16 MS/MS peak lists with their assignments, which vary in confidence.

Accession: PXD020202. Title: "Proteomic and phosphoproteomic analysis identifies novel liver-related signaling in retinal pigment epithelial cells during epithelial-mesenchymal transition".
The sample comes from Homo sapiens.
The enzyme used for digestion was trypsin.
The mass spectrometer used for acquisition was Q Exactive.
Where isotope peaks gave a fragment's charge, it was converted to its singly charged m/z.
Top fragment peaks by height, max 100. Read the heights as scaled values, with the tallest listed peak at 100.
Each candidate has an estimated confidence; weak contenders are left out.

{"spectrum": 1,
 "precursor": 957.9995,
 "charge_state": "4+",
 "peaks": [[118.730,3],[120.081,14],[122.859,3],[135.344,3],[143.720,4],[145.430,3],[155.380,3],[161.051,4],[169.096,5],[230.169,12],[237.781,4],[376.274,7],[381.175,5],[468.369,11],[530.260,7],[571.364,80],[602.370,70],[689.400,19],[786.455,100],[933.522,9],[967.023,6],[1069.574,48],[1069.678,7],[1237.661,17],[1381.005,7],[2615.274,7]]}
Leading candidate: (tmt)-ILDPNTGEPAPVLSS(ph)PPPADVSTFLAFPSPEK(tmt)
Confidence in the match: low, 55%
Not ruled out: (tmt)-ILDPNTGEPAPVLSSPPPADVS(ph)TFLAFPSPEK(tmt) (very low, 15%); (tmt)-ILDPNTGEPAPVLS(ph)SPPPADVSTFLAFPSPEK(tmt) (very low, 15%); (tmt)-ILDPNTGEPAPVLSSPPPADVST(ph)FLAFPSPEK(tmt) (very low, 10%)
Fragment assignments, assuming the first: 786.455 y5; 571.364 b3; 602.370 y3; 1069.574 b8; 689.400 y4; 1237.661 b10; 120.081 Imm-F; 230.169 intact tag; 933.522 y6; 376.274 y1; 381.175 int PPAD; 169.096 int PA

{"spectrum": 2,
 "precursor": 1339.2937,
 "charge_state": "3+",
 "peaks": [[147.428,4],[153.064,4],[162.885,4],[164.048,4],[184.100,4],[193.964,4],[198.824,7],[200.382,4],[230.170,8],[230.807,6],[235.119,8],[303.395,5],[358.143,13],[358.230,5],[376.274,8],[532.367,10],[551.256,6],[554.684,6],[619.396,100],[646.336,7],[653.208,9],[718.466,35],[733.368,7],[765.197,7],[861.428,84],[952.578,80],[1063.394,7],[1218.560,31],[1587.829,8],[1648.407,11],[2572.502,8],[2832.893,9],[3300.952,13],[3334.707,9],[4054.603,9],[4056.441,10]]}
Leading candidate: (tmt)-QGSGSSQPMEVQEGYGFGSGDDPYSSAEPHVSGVK(tmt)
Confidence in the match: fairly high, 90%
Error: +0.2 ppm | Matched intensity: 72% | Backbone bonds with an ion: 10 of 34 | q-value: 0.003
Fragment assignments: 619.396 y4; 861.428 b7; 952.578 y7; 718.466 y5; 1218.560 b10; 358.143 int PME; 532.367 y3; 235.119 int PH; 230.170 intact tag; 376.274 y1; 646.336 b5; 733.368 b6; 358.230 b1

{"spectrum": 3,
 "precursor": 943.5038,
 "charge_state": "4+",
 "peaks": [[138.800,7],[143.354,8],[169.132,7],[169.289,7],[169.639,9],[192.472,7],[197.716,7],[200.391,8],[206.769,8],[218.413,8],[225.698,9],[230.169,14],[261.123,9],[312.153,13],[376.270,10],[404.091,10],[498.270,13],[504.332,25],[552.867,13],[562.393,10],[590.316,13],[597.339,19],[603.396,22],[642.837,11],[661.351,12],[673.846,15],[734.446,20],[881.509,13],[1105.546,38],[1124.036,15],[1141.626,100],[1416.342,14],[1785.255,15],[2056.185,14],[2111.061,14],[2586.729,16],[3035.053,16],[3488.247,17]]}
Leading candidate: (tmt)-AAM(ox)AAAQSGTPGPVFVELPVDVLYPYFMVQK(tmt)
Confidence in the match: fairly high, 90%
Error: -0.2 ppm | Matched intensity: 55% | Backbone bonds with an ion: 9 of 30 | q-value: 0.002
Fragment assignments: 1141.626 y7; 1105.546 b10; 504.332 y2; 603.396 y3; 734.446 y4; 597.339 int PGPVFV; 230.169 intact tag; 312.153 int PVD; 881.509 y5; 498.270 int PGPVF; 590.316 b4; 661.351 b5; 376.270 y1; 261.123 int YP

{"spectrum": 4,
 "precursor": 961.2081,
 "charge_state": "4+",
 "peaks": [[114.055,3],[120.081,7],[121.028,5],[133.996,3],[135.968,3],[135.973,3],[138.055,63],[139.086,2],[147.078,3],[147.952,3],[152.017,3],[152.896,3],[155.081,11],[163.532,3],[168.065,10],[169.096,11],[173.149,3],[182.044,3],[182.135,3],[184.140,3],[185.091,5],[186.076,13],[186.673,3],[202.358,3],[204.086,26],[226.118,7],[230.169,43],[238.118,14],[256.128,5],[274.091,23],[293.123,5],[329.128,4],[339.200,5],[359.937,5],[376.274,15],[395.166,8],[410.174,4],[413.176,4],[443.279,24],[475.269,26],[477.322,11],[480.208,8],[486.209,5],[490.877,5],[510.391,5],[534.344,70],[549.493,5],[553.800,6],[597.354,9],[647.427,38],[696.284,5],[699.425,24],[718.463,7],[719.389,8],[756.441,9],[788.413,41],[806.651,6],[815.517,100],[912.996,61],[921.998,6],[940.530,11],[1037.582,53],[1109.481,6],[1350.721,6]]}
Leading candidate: (ac)-AEPSAATQSHSISSSSFGAEPSAPGGGGSPGAC(cam)PALGTK(tmt)
Confidence in the match: low, 60%
Fragment assignments: 815.517 y6; 534.344 y3; 230.169 intact tag; 647.427 y4; 376.274 y1; 238.118 int PSA-H2O; 477.322 y2; 480.208 b5-H2O; 718.463 y5; 226.118 int APG; 120.081 Imm-F; 1109.481 b11; 339.200 int PALG; 256.128 int PSA; 413.176 int PGGGGS; 329.128 int AC(cam)P; 114.055 b1

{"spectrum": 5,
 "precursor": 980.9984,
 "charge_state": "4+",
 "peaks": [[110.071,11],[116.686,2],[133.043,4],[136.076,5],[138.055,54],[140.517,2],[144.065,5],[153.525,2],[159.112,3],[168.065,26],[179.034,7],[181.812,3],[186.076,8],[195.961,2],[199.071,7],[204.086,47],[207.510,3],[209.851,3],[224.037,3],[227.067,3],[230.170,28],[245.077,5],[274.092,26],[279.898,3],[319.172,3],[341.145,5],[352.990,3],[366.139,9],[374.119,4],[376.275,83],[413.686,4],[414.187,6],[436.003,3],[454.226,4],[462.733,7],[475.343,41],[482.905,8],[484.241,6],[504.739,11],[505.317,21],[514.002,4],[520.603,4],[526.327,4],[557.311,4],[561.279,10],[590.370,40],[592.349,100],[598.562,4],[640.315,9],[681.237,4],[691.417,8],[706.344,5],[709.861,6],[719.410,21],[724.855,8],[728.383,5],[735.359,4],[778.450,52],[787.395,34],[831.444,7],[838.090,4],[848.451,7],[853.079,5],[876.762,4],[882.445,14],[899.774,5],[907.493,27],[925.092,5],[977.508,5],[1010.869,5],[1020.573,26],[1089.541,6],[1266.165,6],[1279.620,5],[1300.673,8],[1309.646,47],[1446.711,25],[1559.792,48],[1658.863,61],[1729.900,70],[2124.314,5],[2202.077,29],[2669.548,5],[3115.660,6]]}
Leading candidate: (tmt)-RASS(ph)DLSIASSEEDK(tmt)LSQNAC(cam)ILESVSEK(tmt)
Confidence in the match: low, 45%
Not ruled out: (tmt)-RAS(ph)SDLSIASSEEDK(tmt)LSQNAC(cam)ILESVSEK(tmt) (very low, 25%); (tmt)-RASSDLS(ph)IASSEEDK(tmt)LSQNAC(cam)ILESVSEK(tmt) (very low, 15%)
Fragment assignments, assuming the first: 592.349 y3; 376.275 y1; 778.450 y5; 230.170 intact tag; 907.493 y6; 1020.573 y7; 505.317 y2; 504.739 b7-H2O++; 561.279 b8-H2O++; 640.315 b10-H2O++; 691.417 y4; 1279.620 b10-H2O; 728.383 b5-H3PO4; 876.762 b20+++; 413.686 b5++; 133.043 Imm-C(cam); 526.327 b3-H2O; 374.119 int EED

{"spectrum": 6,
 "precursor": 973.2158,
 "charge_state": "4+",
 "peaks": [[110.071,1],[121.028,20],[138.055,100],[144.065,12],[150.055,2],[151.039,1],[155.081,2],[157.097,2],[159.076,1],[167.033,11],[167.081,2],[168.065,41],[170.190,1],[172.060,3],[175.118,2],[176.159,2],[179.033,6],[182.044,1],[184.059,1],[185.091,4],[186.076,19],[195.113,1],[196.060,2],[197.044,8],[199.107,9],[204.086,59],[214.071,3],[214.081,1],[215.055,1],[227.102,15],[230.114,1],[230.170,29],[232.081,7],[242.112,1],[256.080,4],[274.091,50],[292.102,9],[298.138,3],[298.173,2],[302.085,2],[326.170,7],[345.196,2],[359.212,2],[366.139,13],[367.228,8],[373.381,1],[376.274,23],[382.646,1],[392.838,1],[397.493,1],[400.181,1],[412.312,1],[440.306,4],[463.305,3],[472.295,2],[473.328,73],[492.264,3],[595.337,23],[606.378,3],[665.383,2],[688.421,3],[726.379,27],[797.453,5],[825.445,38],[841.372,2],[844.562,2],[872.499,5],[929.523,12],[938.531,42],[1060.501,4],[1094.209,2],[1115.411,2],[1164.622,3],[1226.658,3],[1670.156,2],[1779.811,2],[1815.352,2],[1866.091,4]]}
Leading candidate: (tmt)-HLDMVLPEVASSC(cam)GPSTS(ph)PSNTSPEAGPSSQPK(tmt)
Confidence in the match: very low, 30%
Not ruled out: (tmt)-HLDMVLPEVASSC(cam)GPSTSPSNTS(ph)PEAGPSSQPK(tmt) (very low, 25%); (tmt)-HLDMVLPEVASSC(cam)GPS(ph)TSPSNTSPEAGPSSQPK(tmt) (very low, 5%); (tmt)-HLDMVLPEVAS(ph)SC(cam)GPSTSPSNTSPEAGPSSQPK(tmt) (very low, 5%)
Fragment assignments, assuming the first: 473.328 y2; 938.531 b6; 825.445 b5; 230.170 intact tag; 726.379 b4; 376.274 y1; 595.337 b3; 929.523 y7; 367.228 b1; 326.170 int PEV; 872.499 y6; 797.453 a5; 1164.622 b8; 1226.658 y10; 688.421 y4; 298.138 int PEA; 298.173 b3++; 400.181 int PSNT; 242.112 int GPS; 110.071 Imm-H

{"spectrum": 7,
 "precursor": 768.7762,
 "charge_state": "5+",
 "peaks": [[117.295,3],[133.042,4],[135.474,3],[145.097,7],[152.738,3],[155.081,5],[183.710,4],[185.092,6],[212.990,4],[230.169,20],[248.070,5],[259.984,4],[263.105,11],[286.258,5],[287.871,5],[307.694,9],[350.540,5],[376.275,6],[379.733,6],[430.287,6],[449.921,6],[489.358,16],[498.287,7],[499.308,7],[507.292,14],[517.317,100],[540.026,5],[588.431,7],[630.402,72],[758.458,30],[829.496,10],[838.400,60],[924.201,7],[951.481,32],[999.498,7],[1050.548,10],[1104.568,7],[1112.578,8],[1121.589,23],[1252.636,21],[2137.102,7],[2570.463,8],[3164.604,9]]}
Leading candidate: (tmt)-ISSIQATTAAGSGHPTSC(cam)C(cam)SAAEIMAVLFFHTMR
Confidence in the match: fairly high, 90%
Error: -0.5 ppm | Matched intensity: 71% | Backbone bonds with an ion: 10 of 33 | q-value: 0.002
Fragment assignments: 517.317 b3; 630.402 b4; 838.400 y6; 951.481 y7; 758.458 b5; 1121.589 y9; 1252.636 y10; 230.169 intact tag; 507.292 int VLFF; 829.496 b6; 1050.548 y8; 499.308 b3-H2O; 1104.568 y9-NH3; 430.287 b2; 248.070 int SC(cam); 133.042 Imm-C(cam)

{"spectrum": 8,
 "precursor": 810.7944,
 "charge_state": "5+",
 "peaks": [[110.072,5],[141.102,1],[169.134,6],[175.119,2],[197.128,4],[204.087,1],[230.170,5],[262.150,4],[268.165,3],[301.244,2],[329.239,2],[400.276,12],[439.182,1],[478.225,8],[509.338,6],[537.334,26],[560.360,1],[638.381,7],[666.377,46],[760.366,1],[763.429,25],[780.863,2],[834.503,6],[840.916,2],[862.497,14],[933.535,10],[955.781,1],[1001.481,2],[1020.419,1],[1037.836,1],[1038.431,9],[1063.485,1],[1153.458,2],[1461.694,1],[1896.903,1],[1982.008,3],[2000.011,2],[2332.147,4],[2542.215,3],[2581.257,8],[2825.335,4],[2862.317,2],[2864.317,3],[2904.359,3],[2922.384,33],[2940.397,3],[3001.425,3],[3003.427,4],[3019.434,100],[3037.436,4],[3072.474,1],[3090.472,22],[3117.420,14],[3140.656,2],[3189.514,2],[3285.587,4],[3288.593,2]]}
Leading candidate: (tmt)-VAHEPVAPPEDK(tmt)ES(ph)ESEAK(tmt)VDGETASDSESR
Confidence in the match: fairly high, 85%
Not ruled out: (tmt)-VAHEPVAPPEDK(tmt)ESES(ph)EAK(tmt)VDGETASDSESR (very low, 10%)
Error: -0.1 ppm | Matched intensity: 87% | Backbone bonds with an ion: 14 of 30 | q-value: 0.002
Fragment assignments, assuming the first: 3019.434 y24-H3PO4; 666.377 b4; 2922.384 y23-H3PO4; 537.334 b3; 763.429 b5; 3090.472 y25-H3PO4; 3117.420 y24; 862.497 b6; 400.276 b2; 933.535 b7; 1038.431 y10; 2581.257 y20-H3PO4; 478.225 y4; 638.381 a4; 834.503 a6; 509.338 a3; 169.134 int PV-CO; 230.170 intact tag; 110.072 Imm-H; 262.150 y2; 2825.335 y22-H3PO4; 197.128 int PV; 268.165 int PVA; 329.239 b1; 840.916 y14++; 175.119 y1; 1153.458 y11; 301.244 a1; 1896.903 y16; 1063.485 y25+++; 1020.419 y10-H2O; 1461.694 y23-H3PO4++; 439.182 int PPED

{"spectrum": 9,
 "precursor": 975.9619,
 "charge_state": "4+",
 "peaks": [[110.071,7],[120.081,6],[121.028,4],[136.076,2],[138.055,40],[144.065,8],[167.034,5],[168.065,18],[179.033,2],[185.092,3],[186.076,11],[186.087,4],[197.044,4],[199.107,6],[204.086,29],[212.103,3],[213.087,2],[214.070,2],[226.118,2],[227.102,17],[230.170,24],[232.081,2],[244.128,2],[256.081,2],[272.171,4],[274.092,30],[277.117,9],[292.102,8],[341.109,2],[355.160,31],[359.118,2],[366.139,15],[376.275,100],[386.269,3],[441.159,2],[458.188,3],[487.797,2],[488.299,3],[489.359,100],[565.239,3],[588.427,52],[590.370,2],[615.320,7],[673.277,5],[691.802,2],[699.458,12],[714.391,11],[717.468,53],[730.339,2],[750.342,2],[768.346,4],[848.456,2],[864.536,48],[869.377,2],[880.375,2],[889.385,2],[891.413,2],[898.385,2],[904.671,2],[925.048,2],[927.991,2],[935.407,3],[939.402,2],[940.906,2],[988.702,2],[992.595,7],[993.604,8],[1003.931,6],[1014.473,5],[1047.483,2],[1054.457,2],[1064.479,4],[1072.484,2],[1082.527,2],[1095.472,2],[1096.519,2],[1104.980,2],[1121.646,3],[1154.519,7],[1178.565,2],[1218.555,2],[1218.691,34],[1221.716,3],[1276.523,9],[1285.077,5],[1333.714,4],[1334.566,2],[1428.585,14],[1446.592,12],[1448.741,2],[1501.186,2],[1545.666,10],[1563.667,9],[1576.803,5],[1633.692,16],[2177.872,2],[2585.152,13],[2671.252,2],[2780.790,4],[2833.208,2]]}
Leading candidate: (tmt)-RC(cam)S(ph)VTSM(ox)ESTVSSGTQTTVQDDPEQFEVIK(tmt)
Confidence in the match: low, 45%
Not ruled out: (tmt)-RC(cam)SVTS(ph)M(ox)ESTVSSGTQTTVQDDPEQFEVIK(tmt) (very low, 30%); (tmt)-RC(cam)SVT(ph)SM(ox)ESTVSSGTQTTVQDDPEQFEVIK(tmt) (very low, 20%)
Fragment assignments, assuming the first: 376.275 y1; 489.359 y2; 717.468 y4; 588.427 y3; 864.536 y5; 1218.691 y8; 355.160 int PEQ; 230.170 intact tag; 227.102 int PE; 2585.152 b22-H3PO4; 699.458 y4-H2O; 1446.592 b10-H2O; 714.391 b4-H3PO4; 1545.666 b11-H2O; 1276.523 b8; 1563.667 b11; 277.117 int FE; 993.604 y6 isotope; 615.320 b3-H3PO4; 992.595 y6; 120.081 Imm-F; 199.107 int PE-CO; 1576.803 y11; 673.277 b9-H2O++; 1333.714 y9; 1121.646 y7; 565.239 b7-H2O++; 458.188 int VQDD; 386.269 b1; 185.092 int DP-CO; 359.118 int QDD; 213.087 int DP; 730.339 int PEQFEV; 1448.741 y10; 487.797 y6-H2O++; 939.402 b15-H2O++; 869.377 b13++

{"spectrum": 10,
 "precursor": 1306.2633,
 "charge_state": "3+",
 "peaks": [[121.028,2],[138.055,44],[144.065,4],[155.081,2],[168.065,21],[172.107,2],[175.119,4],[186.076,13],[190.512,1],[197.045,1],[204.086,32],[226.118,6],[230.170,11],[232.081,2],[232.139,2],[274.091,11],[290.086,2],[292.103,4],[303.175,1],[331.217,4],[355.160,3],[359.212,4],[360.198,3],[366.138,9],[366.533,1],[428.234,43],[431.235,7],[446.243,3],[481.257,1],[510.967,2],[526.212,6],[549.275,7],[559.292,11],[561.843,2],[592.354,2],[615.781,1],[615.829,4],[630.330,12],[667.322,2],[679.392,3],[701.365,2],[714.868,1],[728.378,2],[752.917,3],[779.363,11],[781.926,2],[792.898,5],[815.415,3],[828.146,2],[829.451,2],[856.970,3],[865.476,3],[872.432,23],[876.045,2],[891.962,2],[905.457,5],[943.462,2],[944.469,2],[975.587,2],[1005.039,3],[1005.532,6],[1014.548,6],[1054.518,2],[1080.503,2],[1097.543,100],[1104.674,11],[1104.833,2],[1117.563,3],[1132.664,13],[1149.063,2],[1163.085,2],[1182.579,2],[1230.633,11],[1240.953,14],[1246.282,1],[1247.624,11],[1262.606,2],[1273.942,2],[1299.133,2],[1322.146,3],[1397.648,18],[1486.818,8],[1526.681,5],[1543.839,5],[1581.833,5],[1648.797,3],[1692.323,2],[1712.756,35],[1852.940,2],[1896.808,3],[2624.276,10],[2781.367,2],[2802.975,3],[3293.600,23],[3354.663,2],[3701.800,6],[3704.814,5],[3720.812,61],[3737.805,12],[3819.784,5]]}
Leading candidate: (tmt)-ES(ph)PRPLQLPGAEGPAIS(ph)DGEEGGGEPGAGGGAAGAAGAGR
Confidence in the match: high, 99%
Error: +1.3 ppm | Matched intensity: 53% | Backbone bonds with an ion: 23 of 39 | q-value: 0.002
Fragment assignments: 1097.543 y15; 428.234 b2-H3PO4; 1712.756 y22; 872.432 y12; 3293.600 y38-H3PO4; 1397.648 y19; 1132.664 b8-H3PO4; 630.330 y8; 779.363 b4; 559.292 y7; 1230.633 b8; 230.170 intact tag; 1486.818 b12-H3PO4; 431.235 y5; 549.275 y15++; 526.212 b2; 226.118 int PGA; 1543.839 b13-H3PO4; 792.898 b12++; 1526.681 y20; 905.457 b15++; 615.829 b8++; 359.212 b1; 175.119 y1; 331.217 a1; 1896.808 y24-H3PO4; 1117.563 b7; 815.415 y11; 355.160 int PGAE; 679.392 b11-H3PO4++; 360.198 y4; 728.378 b11++; 701.365 y9; 155.081 int PG; 944.469 y13 isotope; 1080.503 y15-NH3; 232.139 y2; 943.462 y13; 592.354 int PRPLQ; 303.175 y3

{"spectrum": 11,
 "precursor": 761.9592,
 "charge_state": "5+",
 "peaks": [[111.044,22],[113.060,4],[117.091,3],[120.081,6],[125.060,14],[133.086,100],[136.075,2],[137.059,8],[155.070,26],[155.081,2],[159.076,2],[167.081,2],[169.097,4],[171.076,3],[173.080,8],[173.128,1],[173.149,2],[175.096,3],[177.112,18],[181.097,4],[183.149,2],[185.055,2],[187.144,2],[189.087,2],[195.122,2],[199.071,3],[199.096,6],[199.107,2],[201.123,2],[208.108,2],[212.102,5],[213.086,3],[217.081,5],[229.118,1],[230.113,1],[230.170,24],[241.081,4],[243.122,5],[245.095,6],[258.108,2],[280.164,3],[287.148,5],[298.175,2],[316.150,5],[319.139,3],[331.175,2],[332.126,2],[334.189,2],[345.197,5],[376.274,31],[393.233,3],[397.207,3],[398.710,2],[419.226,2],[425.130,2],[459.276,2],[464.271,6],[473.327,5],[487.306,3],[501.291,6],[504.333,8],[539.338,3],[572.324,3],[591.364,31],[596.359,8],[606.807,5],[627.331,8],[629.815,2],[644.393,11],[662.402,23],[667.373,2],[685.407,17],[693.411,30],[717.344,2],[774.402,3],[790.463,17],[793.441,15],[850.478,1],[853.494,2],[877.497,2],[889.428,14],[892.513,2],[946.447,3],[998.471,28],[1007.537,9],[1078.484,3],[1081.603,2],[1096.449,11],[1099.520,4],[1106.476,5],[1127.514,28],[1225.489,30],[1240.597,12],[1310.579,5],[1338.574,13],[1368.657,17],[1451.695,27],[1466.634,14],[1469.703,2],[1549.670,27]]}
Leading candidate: (tmt)-DRPS(ph)ESDELQTIQEDSAATSESLDVMASQK(tmt)
Confidence in the match: fairly high, 95%
Error: -1.5 ppm | Matched intensity: 43% | Backbone bonds with an ion: 12 of 29 | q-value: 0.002
Fragment assignments: 376.274 y1; 591.364 y3; 1225.489 b8; 998.471 b7-H3PO4; 1127.514 b8-H3PO4; 1549.670 b11-H2O; 230.170 intact tag; 662.402 y4; 1368.657 b10-H3PO4; 793.441 y5; 1466.634 b10; 1338.574 b9; 1240.597 b9-H3PO4; 1096.449 b7; 644.393 y4-H2O; 1007.537 y7; 504.333 y2; 1310.579 a9; 212.102 int SAA-H2O; 345.197 b1; 316.150 int SLD; 487.306 y2-NH3; 1469.703 b11-H3PO4; 892.513 y6; 334.189 b4-H3PO4++; 398.710 b5-H3PO4++; 667.373 b4-H3PO4; 230.113 int SAA

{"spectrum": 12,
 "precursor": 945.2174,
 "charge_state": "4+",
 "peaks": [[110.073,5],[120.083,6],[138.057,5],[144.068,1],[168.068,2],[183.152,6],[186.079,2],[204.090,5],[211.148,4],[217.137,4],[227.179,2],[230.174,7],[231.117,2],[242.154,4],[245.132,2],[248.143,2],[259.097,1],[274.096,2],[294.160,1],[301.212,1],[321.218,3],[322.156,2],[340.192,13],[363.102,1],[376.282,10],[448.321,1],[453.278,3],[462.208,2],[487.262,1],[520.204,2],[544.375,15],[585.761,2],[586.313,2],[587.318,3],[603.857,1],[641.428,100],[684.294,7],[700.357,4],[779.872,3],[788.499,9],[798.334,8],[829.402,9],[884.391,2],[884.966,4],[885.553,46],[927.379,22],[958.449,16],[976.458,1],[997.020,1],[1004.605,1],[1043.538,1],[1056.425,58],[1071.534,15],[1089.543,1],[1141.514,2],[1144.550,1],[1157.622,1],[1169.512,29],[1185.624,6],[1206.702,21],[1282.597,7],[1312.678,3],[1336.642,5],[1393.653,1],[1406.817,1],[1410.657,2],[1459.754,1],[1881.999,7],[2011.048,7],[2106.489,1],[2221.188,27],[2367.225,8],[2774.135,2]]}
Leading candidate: (tmt)-AS(ph)TDNEELLQFPLELC(cam)SDSLPSHPFPPAK(tmt)
Confidence in the match: low, 60%
Not ruled out: (tmt)-AST(ph)DNEELLQFPLELC(cam)SDSLPSHPFPPAK(tmt) (very low, 35%)
Fragment assignments, assuming the first: 641.428 y4; 1056.425 b7; 885.553 y6; 1169.512 b8; 2221.188 y18; 927.379 b6; 1206.702 y9; 958.449 b7-H3PO4; 1071.534 b8-H3PO4; 544.375 y3; 340.192 int PLE; 376.282 y1; 788.499 y5; 829.402 b6-H3PO4; 798.334 b5; 1282.597 b9; 1881.999 y15; 230.174 intact tag; 684.294 b4; 2011.048 y16; 183.152 int PL-CO; 120.083 Imm-F; 110.073 Imm-H; 242.154 int LQ; 217.137 int FP-CO; 884.966 y14++; 211.148 int PL; 700.357 b5-H3PO4; 321.218 y4++; 453.278 int PLEL; 1312.678 b10-H3PO4; 245.132 int FP; 586.313 b4-H3PO4; 1141.514 a8; 227.179 int LL; 1410.657 b10; 322.156 int PSH; 997.020 y16-H2O++; 1459.754 b11-H3PO4; 259.097 int EE; 603.857 y9++; 301.212 b1; 1406.817 y11; 487.262 int FPLE; 363.102 int C(cam)SD

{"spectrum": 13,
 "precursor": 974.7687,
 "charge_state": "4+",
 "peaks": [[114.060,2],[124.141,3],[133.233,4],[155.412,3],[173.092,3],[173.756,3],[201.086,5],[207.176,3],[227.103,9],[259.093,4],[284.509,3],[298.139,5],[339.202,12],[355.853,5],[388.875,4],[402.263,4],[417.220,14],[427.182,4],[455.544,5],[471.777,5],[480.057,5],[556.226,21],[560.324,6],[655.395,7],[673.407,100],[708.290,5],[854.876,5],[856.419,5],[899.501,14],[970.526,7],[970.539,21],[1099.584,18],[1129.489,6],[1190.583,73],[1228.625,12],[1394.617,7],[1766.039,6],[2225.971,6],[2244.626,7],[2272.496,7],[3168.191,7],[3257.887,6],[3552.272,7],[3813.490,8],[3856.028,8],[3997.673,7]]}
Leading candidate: (tmt)-ATASLPEAEELIAPGTPIQFDIVLPATEFLDQNR
Confidence in the match: fairly high, 90%
Error: -0.0 ppm | Matched intensity: 68% | Backbone bonds with an ion: 8 of 33 | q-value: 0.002
Fragment assignments: 673.407 b5; 1190.583 y10; 970.539 b8; 556.226 int PEAEE; 1099.584 b9; 899.501 b7; 417.220 y3; 339.202 int PIQ; 1228.625 b10; 227.103 int PE; 655.395 b5-H2O; 560.324 b4; 201.086 int EA; 298.139 int PEA; 427.182 int PEAE; 259.093 int EE; 173.092 int TA

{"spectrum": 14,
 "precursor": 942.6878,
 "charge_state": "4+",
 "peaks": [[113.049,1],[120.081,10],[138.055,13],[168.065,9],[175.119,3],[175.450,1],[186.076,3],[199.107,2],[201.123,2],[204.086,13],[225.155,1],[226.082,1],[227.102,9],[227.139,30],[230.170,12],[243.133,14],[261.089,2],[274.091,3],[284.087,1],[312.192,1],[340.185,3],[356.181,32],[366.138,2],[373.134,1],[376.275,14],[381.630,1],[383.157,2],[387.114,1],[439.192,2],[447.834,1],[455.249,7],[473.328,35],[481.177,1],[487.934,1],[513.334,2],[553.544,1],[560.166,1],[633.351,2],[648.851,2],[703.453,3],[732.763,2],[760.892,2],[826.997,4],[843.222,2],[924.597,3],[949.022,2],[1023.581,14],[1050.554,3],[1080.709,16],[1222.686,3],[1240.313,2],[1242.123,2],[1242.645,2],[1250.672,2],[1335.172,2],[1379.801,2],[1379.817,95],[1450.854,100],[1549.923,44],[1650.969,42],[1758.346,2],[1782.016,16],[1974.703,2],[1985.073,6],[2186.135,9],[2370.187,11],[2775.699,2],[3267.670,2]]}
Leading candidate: (ac)-ALEVGDMEDGQLS(ph)DSDSDMTVAPSDRPLQLPK(tmt)
Confidence in the match: low, 50%
Not ruled out: (ac)-ALEVGDMEDGQLSDS(ph)DSDMTVAPSDRPLQLPK(tmt) (very low, 30%); (ac)-ALEVGDMEDGQLSDSDS(ph)DMTVAPSDRPLQLPK(tmt) (very low, 20%)
Fragment assignments, assuming the first: 1450.854 y11; 1379.817 y10; 1549.923 y12; 1650.969 y13; 473.328 y2; 356.181 b3; 227.139 b2; 1782.016 y14; 1080.709 y7; 376.275 y1; 243.133 int LE; 230.170 intact tag; 2370.187 y20-H3PO4; 2186.135 y18; 455.249 b4; 1242.123 y21-H3PO4++; 949.022 y15++; 201.123 int TV; 261.089 int ME

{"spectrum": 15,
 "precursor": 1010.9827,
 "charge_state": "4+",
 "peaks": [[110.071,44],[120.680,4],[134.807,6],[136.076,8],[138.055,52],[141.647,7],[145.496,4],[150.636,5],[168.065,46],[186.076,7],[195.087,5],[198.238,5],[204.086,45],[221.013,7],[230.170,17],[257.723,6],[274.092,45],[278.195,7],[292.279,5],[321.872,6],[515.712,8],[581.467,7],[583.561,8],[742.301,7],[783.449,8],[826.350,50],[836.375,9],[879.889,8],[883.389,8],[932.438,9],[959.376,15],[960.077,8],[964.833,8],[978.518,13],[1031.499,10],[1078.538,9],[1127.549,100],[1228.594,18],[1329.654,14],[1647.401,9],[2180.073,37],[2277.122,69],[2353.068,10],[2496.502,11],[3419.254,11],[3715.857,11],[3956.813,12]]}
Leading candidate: (tmt)-S(ph)C(cam)SVTDAVAEQGHLPPPSVAYVHTTPGLPSGWEER
Confidence in the match: low, 40%
Not ruled out: (tmt)-SC(cam)S(ph)VTDAVAEQGHLPPPSVAYVHTTPGLPSGWEER (very low, 35%); (tmt)-SC(cam)SVT(ph)DAVAEQGHLPPPSVAYVHTTPGLPSGWEER (very low, 15%)
Fragment assignments, assuming the first: 1127.549 y10; 2277.122 y21; 826.350 b13++; 110.071 Imm-H; 2180.073 y20; 1228.594 y11; 230.170 intact tag; 959.376 b6; 1329.654 y12; 1031.499 b8-H3PO4; 932.438 b7-H3PO4; 136.076 Imm-Y; 195.087 int GH

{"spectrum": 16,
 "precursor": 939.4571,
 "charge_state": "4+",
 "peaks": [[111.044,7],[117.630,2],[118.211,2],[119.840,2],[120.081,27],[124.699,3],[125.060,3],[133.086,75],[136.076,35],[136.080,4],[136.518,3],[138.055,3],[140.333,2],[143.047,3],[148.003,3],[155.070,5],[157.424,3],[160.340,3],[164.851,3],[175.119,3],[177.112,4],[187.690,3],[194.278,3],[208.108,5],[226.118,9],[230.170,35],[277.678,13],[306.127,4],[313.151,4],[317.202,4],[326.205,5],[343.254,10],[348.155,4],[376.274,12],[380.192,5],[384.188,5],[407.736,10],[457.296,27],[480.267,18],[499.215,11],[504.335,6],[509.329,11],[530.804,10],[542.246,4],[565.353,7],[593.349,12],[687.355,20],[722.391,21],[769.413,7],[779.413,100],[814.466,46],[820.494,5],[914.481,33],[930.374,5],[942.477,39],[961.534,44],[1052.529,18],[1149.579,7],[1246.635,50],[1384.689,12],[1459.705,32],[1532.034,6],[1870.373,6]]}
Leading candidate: (tmt)-SYIEGYVPSQADVAVFEAVSS(ph)PPPADLC(cam)HALR
Confidence in the match: low, 60%
Not ruled out: (tmt)-SYIEGYVPSQADVAVFEAVS(ph)SPPPADLC(cam)HALR (very low, 15%); (tmt)-SYIEGYVPS(ph)QADVAVFEAVSSPPPADLC(cam)HALR (very low, 10%)
Fragment assignments, assuming the first: 779.413 b5; 1246.635 y11; 942.477 b6; 230.170 intact tag; 136.076 Imm-Y; 914.481 a6; 120.081 Imm-F; 722.391 b4; 1052.529 y9; 480.267 b2; 593.349 b3; 499.215 int PSQAD; 565.353 a3; 1149.579 y10; 769.413 y6; 384.188 int PSQA; 317.202 b1; 313.151 int PSQ; 348.155 int FEA; 175.119 y1